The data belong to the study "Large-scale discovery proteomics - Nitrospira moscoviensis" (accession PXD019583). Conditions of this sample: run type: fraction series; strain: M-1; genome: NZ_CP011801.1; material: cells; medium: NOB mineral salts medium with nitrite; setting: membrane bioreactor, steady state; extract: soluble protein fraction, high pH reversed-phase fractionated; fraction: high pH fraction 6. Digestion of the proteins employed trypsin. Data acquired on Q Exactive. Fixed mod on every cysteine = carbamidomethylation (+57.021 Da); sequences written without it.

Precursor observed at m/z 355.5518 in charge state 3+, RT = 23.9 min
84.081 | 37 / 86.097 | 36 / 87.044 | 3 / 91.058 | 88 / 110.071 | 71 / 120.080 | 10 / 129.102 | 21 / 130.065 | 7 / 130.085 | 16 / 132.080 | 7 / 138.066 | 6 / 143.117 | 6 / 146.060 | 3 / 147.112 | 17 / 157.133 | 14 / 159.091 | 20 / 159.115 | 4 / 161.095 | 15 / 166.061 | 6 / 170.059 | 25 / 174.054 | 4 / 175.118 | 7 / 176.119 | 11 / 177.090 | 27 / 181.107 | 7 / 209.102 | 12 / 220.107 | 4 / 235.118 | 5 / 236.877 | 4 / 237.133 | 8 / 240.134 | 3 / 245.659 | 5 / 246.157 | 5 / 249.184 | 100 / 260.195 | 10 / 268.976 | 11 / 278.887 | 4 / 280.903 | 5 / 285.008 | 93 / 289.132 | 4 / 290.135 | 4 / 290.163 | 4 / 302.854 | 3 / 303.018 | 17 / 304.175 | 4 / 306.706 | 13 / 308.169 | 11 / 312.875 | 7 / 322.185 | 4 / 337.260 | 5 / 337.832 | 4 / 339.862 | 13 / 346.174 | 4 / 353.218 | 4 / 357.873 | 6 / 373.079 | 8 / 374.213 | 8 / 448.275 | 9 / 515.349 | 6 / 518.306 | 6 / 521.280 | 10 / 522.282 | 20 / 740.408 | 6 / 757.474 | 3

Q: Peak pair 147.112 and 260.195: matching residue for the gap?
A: The gap comes to 113.083. The residue that fits is leucine or isoleucine (L/I), residue mass 113.084.

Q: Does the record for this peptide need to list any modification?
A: No modification to report.

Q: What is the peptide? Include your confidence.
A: AVHPLVSTLK
Confidence in the match: very high, 99%
Lower-ranked matches: nothing close

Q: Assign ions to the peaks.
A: immonium K-NH3 = 84.081, immonium L/I = 86.097, immonium H = 110.071, y1-H2O = 129.102, y1-NH3 = 130.085, a2 = 143.117, y1 = 147.112, y2 = 260.195, b3-H2O = 290.163, b3 = 308.169, y4 = 448.275, b5 = 518.306, y7 = 757.474

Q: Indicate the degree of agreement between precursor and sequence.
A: Against the calculated m/z of 355.5536, the error is -5.1 ppm.

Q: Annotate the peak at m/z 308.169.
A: For m/z 308.169, the assignment is b3: the first 3 residues (AVH), charge 1+.